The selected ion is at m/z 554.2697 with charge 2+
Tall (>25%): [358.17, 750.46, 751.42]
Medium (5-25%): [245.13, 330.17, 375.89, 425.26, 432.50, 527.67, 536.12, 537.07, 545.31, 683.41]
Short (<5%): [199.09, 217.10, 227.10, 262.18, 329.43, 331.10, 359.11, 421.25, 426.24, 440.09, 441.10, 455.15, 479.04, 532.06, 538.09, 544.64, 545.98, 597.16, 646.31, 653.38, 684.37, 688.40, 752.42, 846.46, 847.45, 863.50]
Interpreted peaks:
a2+: 217.10
b2-H2O+: 227.10
y2+: 262.18
a3+: 330.17
b3+: 358.17
b3+ 13C: 359.11
y6++: 375.89
y3+: 425.26
y3+ 13C: 426.24
y7++: 432.50
prec-H2O++: 545.31
y5+: 653.38
b6+: 683.41
b6+ 13C: 684.37
y6+: 750.46
y6+ 13C: 751.42
Best match: [Formyl]-SELPDIYSR (65%); else S[Formyl]ELPDIYSR (25%)
The peaks do not settle the modification site.
Protein match: Transcription regulatory protein SNF2 (SNF2, P22082)
Taxon: Saccharomyces cerevisiae
Observed mass: 1106.525 Da

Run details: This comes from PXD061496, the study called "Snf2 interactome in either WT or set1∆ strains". Sample origin: Saccharomyces cerevisiae. Conditions of this sample: material: Snf2-GFP affinity purification; extract: GFP nanobody pull-down, in-gel trypsin digest. The sample was digested using trypsin. The instrument in this experiment was Orbitrap Fusion. MS2 resolution: low (0.5 m/z tolerance).